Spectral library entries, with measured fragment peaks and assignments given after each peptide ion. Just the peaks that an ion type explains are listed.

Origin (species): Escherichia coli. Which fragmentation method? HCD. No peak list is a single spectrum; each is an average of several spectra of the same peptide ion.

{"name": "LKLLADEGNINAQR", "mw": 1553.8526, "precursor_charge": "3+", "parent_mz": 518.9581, "mzs": [169.135, 175.120, 242.187, 303.179, 374.217, 471.231, 488.261, 601.347, 954.535, 955.525], "intensities": [31, 50, 16, 12, 47, 18, 100, 23, 27, 11], "assignment": ["b3-H2O++", "y1", "b2", "y2", "y3", "y4-NH3", "y4", "y5", "b9", "b9 isotope"]}
Match confidence: very strong, 99%

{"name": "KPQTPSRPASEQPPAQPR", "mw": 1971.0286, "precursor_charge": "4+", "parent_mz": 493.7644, "mzs": [158.092, 159.076, 169.098, 175.119, 200.103, 209.128, 212.103, 226.154, 230.112, 255.144, 272.171, 333.190, 336.203, 354.214, 383.205, 400.232, 437.251, 455.260, 471.266, 551.294, 568.320, 590.311, 590.806, 645.829, 654.337, 665.372, 742.382], "intensities": [5, 19, 2, 13, 2, 5, 2, 10, 3, 10, 21, 2, 5, 2, 3, 9, 2, 5, 26, 2, 100, 6, 5, 5, 8, 36, 6], "assignment": ["y1-NH3", "int. AS", "b3-NH3++", "y1", "int. AQ", "b2-NH3", "int. QT-H2O", "b2", "int. QT", "y2-NH3", "y2", "y6++", "b3-H2O", "b3", "y3-NH3", "y3", "b4-H2O", "b4", "y4", "y5-NH3", "y5", "b11++", "b11++ isotope", "b12-NH3++", "b12++", "y6", "b14-H2O++"]}
Match confidence: very strong, 99%